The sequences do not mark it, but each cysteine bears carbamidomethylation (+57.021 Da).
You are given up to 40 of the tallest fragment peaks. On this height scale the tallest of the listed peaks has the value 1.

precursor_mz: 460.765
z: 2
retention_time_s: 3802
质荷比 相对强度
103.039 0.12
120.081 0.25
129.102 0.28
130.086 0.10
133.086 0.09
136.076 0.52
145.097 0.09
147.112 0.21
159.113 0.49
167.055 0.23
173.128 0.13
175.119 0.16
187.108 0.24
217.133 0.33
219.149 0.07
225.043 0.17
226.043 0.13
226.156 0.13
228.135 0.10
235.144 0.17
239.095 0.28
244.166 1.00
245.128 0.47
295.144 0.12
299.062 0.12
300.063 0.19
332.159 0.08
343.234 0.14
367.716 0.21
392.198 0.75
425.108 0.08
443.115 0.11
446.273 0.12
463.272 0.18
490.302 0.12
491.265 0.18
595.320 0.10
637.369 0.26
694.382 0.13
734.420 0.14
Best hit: VSPFFVPK (99%)
Modifications: none
Chemical formula: C47H69N9O10
Protein: 3-oxoacyl-[acyl-carrier-protein] synthase, mitochondrial (OXSM, Q9NWU1)
Protein positions: 175-182
Organism: Homo sapiens
Explained peaks: imm. F (120.081); y1-H2O (129.102); y1-NH3 (130.086); y1 (147.112); a2 (159.113); b2 (187.108); y2-H2O (226.156); y2 (244.166); int SPF (332.159); y3 (343.234); y6(2+) (367.716); int PFF (392.198); y4 (490.302); int PFFV (491.265); y5 (637.369); y6 (734.420)

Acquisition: Source organism: Homo sapiens. For digestion, trypsin was used. Peptides were fragmented with HCD and the spectra were recorded on Orbitrap Fusion Lumos.